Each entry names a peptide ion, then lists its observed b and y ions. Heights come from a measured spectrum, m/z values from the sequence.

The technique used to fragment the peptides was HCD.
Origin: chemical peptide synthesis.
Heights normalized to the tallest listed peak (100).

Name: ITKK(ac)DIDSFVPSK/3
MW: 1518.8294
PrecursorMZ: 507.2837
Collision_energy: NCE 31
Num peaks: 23
147.11 10 y1
215.14 5 b2
234.14 11 y2
314.69 6 b5++
331.20 100 y3
371.23 2 b6++
428.74 4 b7++
430.27 16 y4
472.26 3 b8++
513.34 3 b4
577.33 8 y5
628.37 20 b5
653.36 9 y11++
664.37 19 y6
703.88 27 y12++
741.45 3 b6
779.39 17 y7
856.48 3 b7
892.48 3 y8
943.51 3 b8
1007.50 5 y9
1090.58 3 b9
1177.61 6 y10

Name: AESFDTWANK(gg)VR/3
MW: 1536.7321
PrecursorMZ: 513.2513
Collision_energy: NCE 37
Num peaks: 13
175.12 25 y1
201.09 35 b2
274.19 23 y2
351.21 1 y5++
444.25 2 y6++
516.33 20 y3
550.21 2 b5
630.37 68 y4
651.26 1 b6
701.41 100 y5
887.48 34 y6
988.53 17 y7
1103.56 18 y8

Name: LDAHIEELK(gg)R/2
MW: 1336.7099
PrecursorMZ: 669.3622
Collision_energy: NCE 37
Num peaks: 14
175.12 23 y1
229.12 22 b2
417.26 5 y2
437.21 30 b4
519.79 19 y7++
530.34 14 y3
550.30 7 b5
555.31 4 y8++
612.82 7 y9++
659.38 20 y4
788.43 100 y5
808.38 5 b7
901.51 99 y6
1038.57 11 y7

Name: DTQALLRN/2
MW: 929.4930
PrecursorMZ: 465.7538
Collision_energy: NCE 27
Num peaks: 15
133.06 13 y1
217.08 21 b2
258.17 4 y4++
289.16 30 y2
345.14 14 b3
357.72 11 y6++
399.73 4 b7++
402.25 50 y3
408.24 4 y7++
416.18 22 b4
515.33 56 y4
529.26 5 b5
586.37 100 y5
714.43 44 y6
798.45 8 b7

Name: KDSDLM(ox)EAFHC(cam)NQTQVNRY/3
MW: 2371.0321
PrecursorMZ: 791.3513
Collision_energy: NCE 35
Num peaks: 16
182.08 52 y1
244.13 48 b2
338.18 19 y2
446.19 33 b4
452.23 48 y3
551.29 44 y4
559.27 15 b5
660.30 78 y10++
679.35 48 y5
769.35 15 y12++
780.40 70 y6
908.46 41 y7
1022.50 93 y8
1053.46 30 b9
1182.53 100 y9
1319.59 30 y10

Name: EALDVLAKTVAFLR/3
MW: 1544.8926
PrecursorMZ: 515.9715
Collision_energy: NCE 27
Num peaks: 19
175.12 4 y1
201.09 9 b2
218.14 1 y3++
253.66 3 y4++
288.20 6 y2
303.19 2 y5++
417.76 16 y7++
435.27 20 y3
453.28 22 y8++
506.31 76 y4
509.82 70 y9++
559.36 53 y10++
605.38 17 y5
616.87 100 y11++
673.41 44 y12++
706.42 29 y6
708.93 9 y13++
834.52 7 y7
1018.64 2 y9

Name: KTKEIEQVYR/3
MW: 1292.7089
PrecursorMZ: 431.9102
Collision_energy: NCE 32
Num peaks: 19
175.12 55 y1
219.13 2 y3++
230.15 25 b2
244.15 1 b4++
338.18 90 y2
358.24 3 b3
365.21 7 b6++
429.24 2 b7++
437.25 100 y3
487.29 7 b4
532.79 13 y8++
565.31 93 y4
583.31 24 y9++
600.37 6 b5
694.35 46 y5
729.41 7 b6
807.44 20 y6
857.47 3 b7
936.48 32 y7

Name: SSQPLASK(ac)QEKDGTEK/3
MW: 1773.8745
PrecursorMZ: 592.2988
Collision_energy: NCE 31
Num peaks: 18
147.11 3 y1
175.07 4 b2
276.16 1 y2
303.13 2 b3
434.22 5 y4
549.25 2 y5
552.78 2 y9++
596.30 9 y10++
631.81 22 y11++
677.35 2 y6
688.36 11 y12++
736.88 100 y13++
800.91 2 y14++
806.39 3 y7
934.45 3 y8
1104.55 2 y9
1191.59 5 y10
1262.62 5 y11

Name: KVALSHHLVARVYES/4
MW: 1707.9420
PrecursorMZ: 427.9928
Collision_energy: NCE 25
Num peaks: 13
106.05 28 y1
228.17 1 b2
329.20 1 b9+++
387.22 9 b7++
404.92 5 b11+++
437.94 6 b12+++
443.77 11 b8++
492.29 42 b13+++
493.30 5 b9++
535.31 100 b14+++
636.38 4 b6
656.40 2 b12++
737.94 1 b13++

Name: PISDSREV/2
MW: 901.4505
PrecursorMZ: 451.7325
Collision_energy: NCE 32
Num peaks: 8
211.14 11 b2
298.18 2 b3
393.19 1 b7++
413.20 1 b4
490.26 59 y4
605.29 7 y5
692.32 100 y6
805.41 41 y7